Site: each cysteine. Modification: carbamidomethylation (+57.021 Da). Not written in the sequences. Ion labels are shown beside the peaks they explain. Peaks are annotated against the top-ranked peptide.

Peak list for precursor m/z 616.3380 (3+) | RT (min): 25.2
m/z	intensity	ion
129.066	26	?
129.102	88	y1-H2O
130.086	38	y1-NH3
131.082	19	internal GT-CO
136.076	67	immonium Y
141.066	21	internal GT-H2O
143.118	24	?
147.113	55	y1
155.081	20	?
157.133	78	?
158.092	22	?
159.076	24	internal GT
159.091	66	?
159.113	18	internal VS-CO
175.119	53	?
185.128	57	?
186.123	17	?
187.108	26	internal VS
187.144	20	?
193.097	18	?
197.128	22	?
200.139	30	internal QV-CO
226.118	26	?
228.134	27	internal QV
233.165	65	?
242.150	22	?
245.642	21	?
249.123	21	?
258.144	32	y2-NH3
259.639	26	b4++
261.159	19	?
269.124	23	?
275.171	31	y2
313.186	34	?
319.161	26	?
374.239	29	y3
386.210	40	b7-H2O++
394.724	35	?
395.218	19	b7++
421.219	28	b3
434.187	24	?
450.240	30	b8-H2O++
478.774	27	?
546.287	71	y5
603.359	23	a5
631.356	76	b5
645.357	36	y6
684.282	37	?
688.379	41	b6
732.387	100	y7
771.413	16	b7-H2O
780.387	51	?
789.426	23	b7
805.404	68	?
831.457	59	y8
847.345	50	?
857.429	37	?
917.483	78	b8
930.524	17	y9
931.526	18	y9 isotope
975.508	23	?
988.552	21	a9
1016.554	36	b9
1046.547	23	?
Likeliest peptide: RYTPIGTQVVSVGDVQK
Probability: 99%
Runners-up: none found
Modified residues: none; Chemical formula: C81H135N23O26; Theoretical neutral mass: 1845.9949 Da; Error: -1.5 ppm; Matched intensity: 55%; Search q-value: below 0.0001; From protein: Exported pepdidase, putative zinc protease (VSAL_I0642, B6EGB2); Species: Aliivibrio salmonicida; Stretches of unproven order: R1-T3, G13-D14

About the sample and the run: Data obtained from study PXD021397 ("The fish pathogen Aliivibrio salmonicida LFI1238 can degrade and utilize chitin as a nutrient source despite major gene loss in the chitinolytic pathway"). The sample material stems from Aliivibrio salmonicida LFI1238. The study tests whether the fish pathogen Aliivibrio salmonicida LFI1238 can degrade and use chitin despite gene decay in its chitinolytic pathway. Proteomics was done on cultures grown on beta-chitin as the sole carbon source, split into supernatant, cell pellet and substrate-bound fractions, to detect the chitinase and lytic polysaccharide monooxygenases. Sample conditions: strain: LFI1238; medium: minimal medium with 1% beta-chitin as sole carbon source; time: mid-exponential phase. enzyme=trypsin. For these measurements the instrument was Q Exactive and fragmentation was done by HCD.